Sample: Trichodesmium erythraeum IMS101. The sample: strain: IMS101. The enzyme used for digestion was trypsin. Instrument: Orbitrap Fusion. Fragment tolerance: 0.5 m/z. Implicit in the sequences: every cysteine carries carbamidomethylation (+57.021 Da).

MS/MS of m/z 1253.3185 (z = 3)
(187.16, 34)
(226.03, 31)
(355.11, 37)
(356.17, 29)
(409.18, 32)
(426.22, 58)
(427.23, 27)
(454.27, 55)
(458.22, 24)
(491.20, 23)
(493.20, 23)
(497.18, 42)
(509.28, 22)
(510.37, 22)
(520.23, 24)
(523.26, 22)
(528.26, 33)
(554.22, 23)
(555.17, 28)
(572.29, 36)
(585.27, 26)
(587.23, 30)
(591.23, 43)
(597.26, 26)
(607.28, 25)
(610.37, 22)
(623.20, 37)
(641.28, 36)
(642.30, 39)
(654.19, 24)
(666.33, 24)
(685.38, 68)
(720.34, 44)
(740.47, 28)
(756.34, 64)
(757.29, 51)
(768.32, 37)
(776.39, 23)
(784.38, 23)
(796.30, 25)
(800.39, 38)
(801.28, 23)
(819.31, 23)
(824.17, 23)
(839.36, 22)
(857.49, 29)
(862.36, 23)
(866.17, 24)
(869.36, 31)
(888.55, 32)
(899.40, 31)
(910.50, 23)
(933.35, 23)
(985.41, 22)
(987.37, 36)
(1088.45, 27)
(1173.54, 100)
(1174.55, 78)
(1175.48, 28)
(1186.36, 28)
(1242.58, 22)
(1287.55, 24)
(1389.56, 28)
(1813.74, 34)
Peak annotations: b2-NH3+ at 226.03; b9++ at 493.20; y4+ at 520.23; b5-H2O+ at 554.22; b5-NH3+ at 555.17; b5+ at 572.29; y10++ at 587.23; y5+ at 591.23; b6+ at 685.38; y6+ at 720.34; b7+ at 756.34; y7+ at 819.31; b8-H2O+ at 839.36; b8+ at 857.49; b16++ at 866.17; b9+ at 985.41; y10+ at 1173.54; y10+ iso1 at 1174.55; y21++ at 1186.36; y11+ at 1287.55; y16+ at 1813.74
Call: NKLDTLATQLSTTETITIPTNITNPQEVEALMEK (very likely)
Modifications: none
Elemental formula: C161H273N41O59S
Monoisotopic mass: 3756.9343 Da
Matched intensity: 38%
Bond coverage: 14 of 33
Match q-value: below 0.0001
Taxon: Trichodesmium erythraeum
Observed mass: 3756.934 Da
Order taken from the database: N1-T5, L10-T13, E14-I16, T17-I18, P19-T23, P25-E27, L31-K34